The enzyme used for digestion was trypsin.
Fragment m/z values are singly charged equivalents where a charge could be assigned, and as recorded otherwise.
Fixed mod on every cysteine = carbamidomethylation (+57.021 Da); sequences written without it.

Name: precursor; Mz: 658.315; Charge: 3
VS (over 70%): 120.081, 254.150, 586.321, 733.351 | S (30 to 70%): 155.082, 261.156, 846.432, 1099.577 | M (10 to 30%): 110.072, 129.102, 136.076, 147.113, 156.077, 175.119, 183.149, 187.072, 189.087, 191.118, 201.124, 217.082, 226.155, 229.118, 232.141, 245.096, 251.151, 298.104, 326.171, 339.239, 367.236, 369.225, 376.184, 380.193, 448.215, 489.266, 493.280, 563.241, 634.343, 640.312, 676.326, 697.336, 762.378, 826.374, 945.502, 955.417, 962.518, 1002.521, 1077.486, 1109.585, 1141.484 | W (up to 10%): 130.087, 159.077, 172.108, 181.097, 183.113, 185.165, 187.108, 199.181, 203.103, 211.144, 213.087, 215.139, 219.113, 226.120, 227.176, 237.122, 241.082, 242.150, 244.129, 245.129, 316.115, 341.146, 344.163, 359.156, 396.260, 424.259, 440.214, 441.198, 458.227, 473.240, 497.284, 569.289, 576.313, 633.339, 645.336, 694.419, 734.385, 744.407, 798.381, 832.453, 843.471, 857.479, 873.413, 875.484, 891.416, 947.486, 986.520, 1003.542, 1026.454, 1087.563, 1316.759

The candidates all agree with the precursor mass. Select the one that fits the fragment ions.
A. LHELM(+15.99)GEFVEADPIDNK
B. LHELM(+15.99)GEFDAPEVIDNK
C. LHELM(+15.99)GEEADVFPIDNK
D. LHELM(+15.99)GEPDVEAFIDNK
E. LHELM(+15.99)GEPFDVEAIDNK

The answer is C, LHELM(+15.99)GEEADVFPIDNK. Matched b and y fragment ions: 11 for A, 10 for B, 16 for C, 10 for D and 10 for E.

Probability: 99%
Fragment annotation: 586.321 (y5) | 120.081 (Imm-F) | 261.156 (y2) | 376.184 (y3) | 826.374 (b7) | 1141.484 (b10) | 129.102 (y1-H2O) | 640.312 (b5) | 326.171 (PID internal) | 380.193 (b3) | 110.072 (Imm-H) | 955.417 (b8) | 251.151 (b2) | 762.378 (b7-CH4SO) | 493.280 (b4) | 1077.486 (b10-CH4SO) | 489.266 (y4) | 697.336 (b6) | 147.113 (y1) | 298.104 (GEE-H2O internal) | 633.339 (b6-CH4SO) | 569.289 (y5-NH3) | 316.115 (GEE internal) | 473.240 (FPID internal) | 947.486 (y8) | 798.381 (a7) | 359.156 (y3-NH3) | 832.453 (y7) | 130.087 (y1-NH3) | 891.416 (b8-CH4SO) | 440.214 (PIDN internal) | 244.129 (y2-NH3) | 576.313 (b5-CH4SO) | 1026.454 (b9)